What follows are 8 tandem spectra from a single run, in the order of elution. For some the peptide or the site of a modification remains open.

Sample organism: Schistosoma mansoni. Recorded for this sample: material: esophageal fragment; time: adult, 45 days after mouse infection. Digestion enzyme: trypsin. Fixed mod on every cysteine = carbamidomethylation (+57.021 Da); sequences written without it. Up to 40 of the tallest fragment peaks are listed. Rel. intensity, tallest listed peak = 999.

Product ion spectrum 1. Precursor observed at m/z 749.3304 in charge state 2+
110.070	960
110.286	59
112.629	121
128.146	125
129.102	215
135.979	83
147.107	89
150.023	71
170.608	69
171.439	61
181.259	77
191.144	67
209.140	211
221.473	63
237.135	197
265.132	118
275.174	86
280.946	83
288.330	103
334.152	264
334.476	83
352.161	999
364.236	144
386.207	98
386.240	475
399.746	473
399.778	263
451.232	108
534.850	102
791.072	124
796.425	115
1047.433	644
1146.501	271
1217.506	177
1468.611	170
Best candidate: DVHVDDNANDQQK (90%)
Explained intensity: 55%
Fragment annotation: 110.07 H immonium; 129.10 y1-H2O; 209.14 int(VH-CO); 237.14 int(VH); 275.17 y2; 334.15 b3-H2O; 352.16 b3; 386.21 y3-NH3; 451.23 b4; 1047.43 y9; 1146.50 y10

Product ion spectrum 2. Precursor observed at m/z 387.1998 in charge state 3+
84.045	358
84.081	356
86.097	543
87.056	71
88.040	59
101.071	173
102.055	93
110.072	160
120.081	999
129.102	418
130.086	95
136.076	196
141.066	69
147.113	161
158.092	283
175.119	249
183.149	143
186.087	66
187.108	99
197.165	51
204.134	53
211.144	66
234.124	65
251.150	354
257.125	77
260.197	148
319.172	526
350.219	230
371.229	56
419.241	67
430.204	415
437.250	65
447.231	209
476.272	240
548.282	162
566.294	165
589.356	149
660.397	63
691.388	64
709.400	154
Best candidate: LHVSEFQGSR (99%)
Explained intensity: 65%
Fragment annotation: 84.05 E-H2O immonium; 86.10 L/I immonium; 101.07 Q immonium; 102.06 E immonium; 110.07 H immonium; 120.08 F immonium; 158.09 y1-NH3; 175.12 y1; 186.09 int(QG); 187.11 int(VS); 251.15 b2; 319.17 y3; 350.22 b3; 419.24 b4-H2O; 430.20 y4-NH3; 437.25 b4; 447.23 y4; 548.28 b5-H2O; 566.29 b5

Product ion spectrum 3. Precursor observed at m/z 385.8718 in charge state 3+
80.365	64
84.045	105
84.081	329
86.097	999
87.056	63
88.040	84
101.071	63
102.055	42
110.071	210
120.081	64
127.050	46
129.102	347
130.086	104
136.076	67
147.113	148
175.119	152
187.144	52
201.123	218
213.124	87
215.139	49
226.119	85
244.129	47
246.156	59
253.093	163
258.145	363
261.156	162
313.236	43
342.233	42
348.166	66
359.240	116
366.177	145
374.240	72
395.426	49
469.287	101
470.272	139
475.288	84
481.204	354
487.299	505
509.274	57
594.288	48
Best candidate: DIHDISTLNK (98%)
Explained intensity: 62%
Fragment annotation: 84.08 K-NH3 immonium; 86.10 L/I immonium; 87.06 N immonium; 88.04 a1; 110.07 H immonium; 129.10 y1-H2O; 130.09 y1-NH3; 147.11 y1; 187.14 int(TL-CO); 201.12 a2; 215.14 int(TL); 244.13 y2-NH3; 253.09 int(HD); 261.16 y2; 348.17 b3-H2O; 366.18 b3; 374.24 y3; 475.29 y4; 481.20 b4; 594.29 b5

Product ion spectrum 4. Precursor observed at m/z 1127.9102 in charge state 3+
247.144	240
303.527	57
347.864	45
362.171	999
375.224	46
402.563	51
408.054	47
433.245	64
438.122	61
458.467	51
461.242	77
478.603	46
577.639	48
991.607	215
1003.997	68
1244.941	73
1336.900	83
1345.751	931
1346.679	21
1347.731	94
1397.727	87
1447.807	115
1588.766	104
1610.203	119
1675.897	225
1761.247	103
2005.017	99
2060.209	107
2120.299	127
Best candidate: VFDVQTQSGTVTINSETQTPQEHRPIIEVK (90%)
Explained intensity: 64%
Fragment annotation: 247.14 b2; 362.17 b3; 375.22 y3; 433.25 a4; 461.24 b4; 991.61 y8; 1345.75 y11; 1346.68 y24++; 1675.90 y14

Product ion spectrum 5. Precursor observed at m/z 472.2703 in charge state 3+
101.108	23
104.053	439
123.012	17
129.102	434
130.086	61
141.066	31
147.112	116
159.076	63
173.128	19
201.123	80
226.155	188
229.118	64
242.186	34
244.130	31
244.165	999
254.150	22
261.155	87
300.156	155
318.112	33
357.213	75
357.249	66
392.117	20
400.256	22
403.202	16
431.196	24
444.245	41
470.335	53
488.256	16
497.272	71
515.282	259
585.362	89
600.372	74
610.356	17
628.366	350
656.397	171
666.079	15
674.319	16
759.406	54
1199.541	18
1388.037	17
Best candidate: KDDKSSQIGVLPK (90%)
Explained intensity: 44%
Fragment annotation: 101.11 a1; 129.10 y1-H2O; 130.09 y1-NH3; 147.11 y1; 226.16 y2-H2O; 244.13 b2; 244.17 y2; 357.25 y3

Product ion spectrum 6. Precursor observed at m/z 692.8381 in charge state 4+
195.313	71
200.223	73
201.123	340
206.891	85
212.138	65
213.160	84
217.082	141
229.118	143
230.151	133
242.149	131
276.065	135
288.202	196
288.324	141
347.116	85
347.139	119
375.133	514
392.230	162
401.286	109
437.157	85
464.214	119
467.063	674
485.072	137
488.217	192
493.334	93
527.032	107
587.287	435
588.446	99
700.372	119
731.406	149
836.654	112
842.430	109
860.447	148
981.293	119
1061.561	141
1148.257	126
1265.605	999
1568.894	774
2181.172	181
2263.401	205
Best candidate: IVCDVIQAMEDTKPFSEDLLDAMK (90%)
Explained intensity: 31%
Fragment annotation: 213.16 b2; 375.13 int(VCD); 464.21 y4; 488.22 b4; 587.29 b5; 700.37 b6; 1265.61 y11

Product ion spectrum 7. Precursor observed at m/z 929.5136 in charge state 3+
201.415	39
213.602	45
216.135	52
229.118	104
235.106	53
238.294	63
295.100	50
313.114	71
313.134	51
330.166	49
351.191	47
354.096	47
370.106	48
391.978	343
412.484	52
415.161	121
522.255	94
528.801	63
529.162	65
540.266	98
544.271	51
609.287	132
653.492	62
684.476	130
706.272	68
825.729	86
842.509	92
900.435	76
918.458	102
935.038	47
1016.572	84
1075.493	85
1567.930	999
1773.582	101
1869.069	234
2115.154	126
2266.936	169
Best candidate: (-17.03)-QVLDTSKYWYLPGISRPDVIALLR (60%)
Fragment annotation: 330.17 int(LDT); 522.26 b5-H2O; 540.27 b5; 609.29 b6-H2O; 684.48 y6; 918.46 b8; 935.04 y16++; 1016.57 y17++; 1869.07 y16

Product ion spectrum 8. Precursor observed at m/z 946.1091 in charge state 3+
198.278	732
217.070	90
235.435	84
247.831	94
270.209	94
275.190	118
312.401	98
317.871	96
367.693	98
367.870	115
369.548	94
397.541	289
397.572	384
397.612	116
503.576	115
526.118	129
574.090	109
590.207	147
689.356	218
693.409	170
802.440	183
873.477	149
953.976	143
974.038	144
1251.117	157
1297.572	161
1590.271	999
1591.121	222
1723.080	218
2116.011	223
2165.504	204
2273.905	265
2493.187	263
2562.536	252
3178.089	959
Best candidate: (-17.03)-QSDEFVEQLHSMSDLFSAISEQAVR (60%)
Fragment annotation: 590.21 b5; 689.36 y6; 802.44 y7; 873.48 y8